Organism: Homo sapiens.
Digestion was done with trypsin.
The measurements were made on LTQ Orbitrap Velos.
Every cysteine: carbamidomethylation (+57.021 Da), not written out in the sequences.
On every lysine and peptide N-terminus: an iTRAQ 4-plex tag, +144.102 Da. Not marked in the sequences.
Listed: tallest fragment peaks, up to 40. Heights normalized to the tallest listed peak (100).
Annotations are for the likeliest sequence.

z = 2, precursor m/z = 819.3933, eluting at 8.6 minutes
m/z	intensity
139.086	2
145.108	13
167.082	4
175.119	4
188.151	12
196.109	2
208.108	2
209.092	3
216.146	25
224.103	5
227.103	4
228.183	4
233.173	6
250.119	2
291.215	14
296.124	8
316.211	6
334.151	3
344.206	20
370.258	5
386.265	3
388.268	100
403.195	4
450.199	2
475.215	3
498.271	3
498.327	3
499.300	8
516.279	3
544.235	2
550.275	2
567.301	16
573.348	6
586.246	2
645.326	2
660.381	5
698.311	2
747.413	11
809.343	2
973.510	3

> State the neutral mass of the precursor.
Neutral mass: 1636.772 Da; formula: (m/z − 1.00728) × 2.

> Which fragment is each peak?
y1 +K at 291.215 | y2 +P at 388.268 | y4 +GQ at 573.348 | y5 +S at 660.381 | y6 +S at 747.413 | y8 +PE at 973.510 | b1 +A at 216.146 | b2 +Q at 344.206 | y2-H2O at 370.258 | y3-NH3 at 499.300 | y10-H3PO4²⁺ at 550.275 | b5-H3PO4 at 567.301 | a1 at 188.151 | a2 at 316.211 | PE-H2O internal at 209.092 | PE internal at 227.103 | PESSGQ internal at 586.246

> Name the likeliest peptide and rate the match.
AQPGS(+79.97)PESSGQPK (prob. 99%)

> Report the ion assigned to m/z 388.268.
m/z 388.268: y2, the last 2 residues (PK), charge 1+.

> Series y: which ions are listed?
y1, y2, y4, y5, y6 and y8.

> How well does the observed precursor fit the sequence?
The error is +1.2 ppm relative to the theoretical m/z of 819.3924.

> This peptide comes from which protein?
Transcriptional-regulating factor 1 (TRERF1, Q96PN7), residues 487 to 499.